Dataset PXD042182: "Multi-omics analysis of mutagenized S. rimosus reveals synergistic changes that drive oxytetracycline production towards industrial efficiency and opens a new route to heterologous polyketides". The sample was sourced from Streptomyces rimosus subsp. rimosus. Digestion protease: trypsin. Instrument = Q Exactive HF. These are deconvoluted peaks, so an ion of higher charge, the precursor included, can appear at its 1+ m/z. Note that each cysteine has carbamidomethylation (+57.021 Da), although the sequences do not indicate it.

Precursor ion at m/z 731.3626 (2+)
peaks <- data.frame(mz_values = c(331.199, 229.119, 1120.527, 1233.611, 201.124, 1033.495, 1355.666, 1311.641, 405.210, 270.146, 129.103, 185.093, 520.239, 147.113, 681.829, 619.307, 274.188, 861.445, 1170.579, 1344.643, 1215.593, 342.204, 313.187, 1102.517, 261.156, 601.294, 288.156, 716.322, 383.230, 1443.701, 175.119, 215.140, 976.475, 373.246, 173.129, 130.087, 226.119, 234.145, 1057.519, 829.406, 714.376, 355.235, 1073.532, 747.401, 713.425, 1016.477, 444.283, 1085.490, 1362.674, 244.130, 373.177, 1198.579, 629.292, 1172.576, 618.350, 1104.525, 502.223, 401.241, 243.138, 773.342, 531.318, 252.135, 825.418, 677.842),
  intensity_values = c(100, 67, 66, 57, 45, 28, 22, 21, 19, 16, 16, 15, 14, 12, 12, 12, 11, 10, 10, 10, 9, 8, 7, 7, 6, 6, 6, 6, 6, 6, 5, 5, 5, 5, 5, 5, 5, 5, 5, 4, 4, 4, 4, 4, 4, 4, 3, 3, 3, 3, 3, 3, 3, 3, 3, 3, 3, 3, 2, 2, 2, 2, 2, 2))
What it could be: {"VELSGDNKVDGSNK": "99%"}
PTMs: none; Chemical formula: C59H100N18O25; Calculated mass: 1460.7107 Da; Precursor error: -0.0 ppm; Matched intensity: 57%; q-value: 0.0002; Order taken from the database: G11-S12
Ion assignments: 229.12 b(2); 1120.53 y(11); 1233.61 y(12); 201.12 a(2); 1033.50 y(10); 405.21 y(4); 129.10 y(1)-H2O; 520.24 y(5); 147.11 y(1); 681.83 y(13)^2; 619.31 y(6); 861.45 y(8); 1344.64 y(13)-H2O; 1215.59 y(12)-H2O; 342.20 b(3); 1102.52 y(11)-H2O; 261.16 y(2); 976.48 y(9); 130.09 y(1)-NH3; 1057.52 b(10); 747.40 y(7); 1016.48 y(10)-NH3; 244.13 y(2)-NH3; 502.22 y(5)-H2O; 825.42 b(8)-H2O